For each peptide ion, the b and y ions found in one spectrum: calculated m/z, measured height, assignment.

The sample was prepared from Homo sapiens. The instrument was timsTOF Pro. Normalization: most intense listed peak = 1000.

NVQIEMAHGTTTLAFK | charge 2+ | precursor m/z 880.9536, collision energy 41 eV
294.181, 69 = y2
342.177, 646 = b3
365.218, 743 = y3
455.261, 826 = b4
478.302, 521 = y4
579.350, 701 = y5
584.304, 556 = b5
715.344, 576 = b6
781.445, 215 = y7
838.467, 375 = y8
923.440, 403 = b8
975.526, 583 = y9
980.462, 375 = b9
1046.563, 1000 = y10
1182.557, 660 = b11
1306.646, 181 = y12
1467.726, 569 = b14
1547.789, 208 = y14

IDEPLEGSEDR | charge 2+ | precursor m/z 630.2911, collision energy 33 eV
229.118, 98 = b2
290.146, 37 = y2
358.161, 88 = b3
419.188, 59 = y3
455.214, 82 = b4
506.221, 121 = y4
563.242, 681 = y5
568.298, 158 = b5
692.285, 994 = y6
697.340, 31 = b6
754.362, 19 = b7
805.369, 428 = y7
841.394, 21 = b8
902.421, 1000 = y8
1031.464, 218 = y9
1146.491, 211 = y10

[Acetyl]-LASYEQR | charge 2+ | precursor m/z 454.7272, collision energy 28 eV
303.178, 293 = y2
314.171, 216 = b3
432.220, 1000 = y3
477.234, 106 = b4
595.283, 441 = y4
606.277, 484 = b5
682.315, 120 = y5

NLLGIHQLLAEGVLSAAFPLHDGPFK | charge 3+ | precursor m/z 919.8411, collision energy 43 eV
391.234, 390 = y3
398.240, 766 = b4
455.743, 831 = y8^2+
511.324, 357 = b5
537.327, 571 = b10^2+
563.282, 643 = y5
630.359, 571 = b12^2+
643.830, 552 = y12^2+
648.383, 396 = b6
679.893, 695 = b13^2+
700.341, 208 = y6
700.372, 1000 = y13^2+
749.906, 506 = y14^2+
776.441, 500 = b7
813.425, 338 = y7
850.988, 831 = b17^2+
889.525, 532 = b8
910.478, 520 = y8
1002.609, 357 = b9
1057.547, 649 = y9
1073.647, 506 = b10
1124.100, 545 = y21^2+
1128.584, 299 = y10
1155.634, 662 = b22^2+
1184.145, 422 = b23^2+
1199.621, 474 = y11
1202.689, 253 = b11
1286.653, 364 = y12
1358.779, 208 = b13
1399.737, 526 = y13

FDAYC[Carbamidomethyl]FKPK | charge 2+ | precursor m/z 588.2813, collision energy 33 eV
244.166, 619 = y2
263.103, 238 = b2
334.140, 400 = b3
372.261, 431 = y3
497.203, 756 = b4
519.329, 169 = y4
679.360, 1000 = y5
842.423, 625 = y6
913.460, 962 = y7
932.397, 225 = b7
1028.487, 438 = y8

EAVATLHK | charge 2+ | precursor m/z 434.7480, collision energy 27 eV
284.172, 478 = y2
397.256, 434 = y3
498.303, 424 = y4
569.341, 1000 = y5
668.409, 453 = y6
739.446, 463 = y7

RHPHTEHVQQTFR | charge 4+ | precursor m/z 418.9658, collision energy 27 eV
294.167, 719 = b2
322.187, 1000 = y2
423.235, 705 = y3
448.218, 878 = b7^2+
551.294, 540 = y4
573.289, 763 = y9^2+
679.352, 986 = y5
758.369, 784 = b6
778.421, 353 = y6

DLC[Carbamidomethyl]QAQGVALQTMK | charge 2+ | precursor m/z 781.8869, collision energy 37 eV
229.118, 305 = b2
278.153, 389 = y2
379.201, 371 = y3
507.260, 335 = y4
517.208, 1000 = b4
588.245, 659 = b5
691.381, 916 = y6
716.303, 934 = b6
790.449, 754 = y7
847.471, 251 = y8
872.393, 353 = b8
975.529, 443 = y9
1046.566, 611 = y10
1174.625, 317 = y11